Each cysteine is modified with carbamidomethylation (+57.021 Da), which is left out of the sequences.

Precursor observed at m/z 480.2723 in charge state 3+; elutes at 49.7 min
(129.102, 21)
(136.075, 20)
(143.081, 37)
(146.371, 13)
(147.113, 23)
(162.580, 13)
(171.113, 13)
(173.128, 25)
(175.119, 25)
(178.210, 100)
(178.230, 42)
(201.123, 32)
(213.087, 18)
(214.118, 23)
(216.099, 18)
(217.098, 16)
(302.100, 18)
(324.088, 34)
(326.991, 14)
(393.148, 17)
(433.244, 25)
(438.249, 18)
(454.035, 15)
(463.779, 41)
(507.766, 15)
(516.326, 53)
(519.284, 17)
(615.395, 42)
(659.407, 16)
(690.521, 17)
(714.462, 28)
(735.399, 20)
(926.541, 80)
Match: AAAAVEPDVVVK(+114.04)R
Confidence: 0.99
Other contenders: -
Mods: a diglycine remnant of ubiquitin on K12
Mass error: +0.8 ppm
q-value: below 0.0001
From protein: Selenoprotein S (SELENOS, Q9BQE4)
Protein positions: 66-78
Residues whose order the peaks leave open: A4-E6, P7-D8, V11-K12
Assignments:
(129.102, 21) <unassigned>
(136.075, 20) <unassigned>
(143.081, 37) <b2+>
(146.371, 13) <unassigned>
(147.113, 23) <unassigned>
(162.580, 13) <unassigned>
(171.113, 13) <unassigned>
(173.128, 25) <unassigned>
(175.119, 25) <y1+>
(178.210, 100) <unassigned>
(178.230, 42) <unassigned>
(201.123, 32) <unassigned>
(213.087, 18) <unassigned>
(214.118, 23) <b3+>
(216.099, 18) <unassigned>
(217.098, 16) <unassigned>
(302.100, 18) <unassigned>
(324.088, 34) <unassigned>
(326.991, 14) <unassigned>
(393.148, 17) <unassigned>
(433.244, 25) <unassigned>
(438.249, 18) <unassigned>
(454.035, 15) <unassigned>
(463.779, 41) <y7++>
(507.766, 15) <unassigned>
(516.326, 53) <y3+>
(519.284, 17) <y8-H2O++>
(615.395, 42) <y4+>
(659.407, 16) <unassigned>
(690.521, 17) <unassigned>
(714.462, 28) <y5+>
(735.399, 20) <unassigned>
(926.541, 80) <y7+>

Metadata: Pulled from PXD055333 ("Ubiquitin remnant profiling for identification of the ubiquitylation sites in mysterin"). The sample under study is from Homo sapiens. Experimental condition: strain: HEK293T; material: cells; extract: K-ε-GG ubiquitin remnant peptide enrichment. enzyme=trypsin. Mass spectrometer: Orbitrap Fusion Lumos. Fragmentation method: HCD.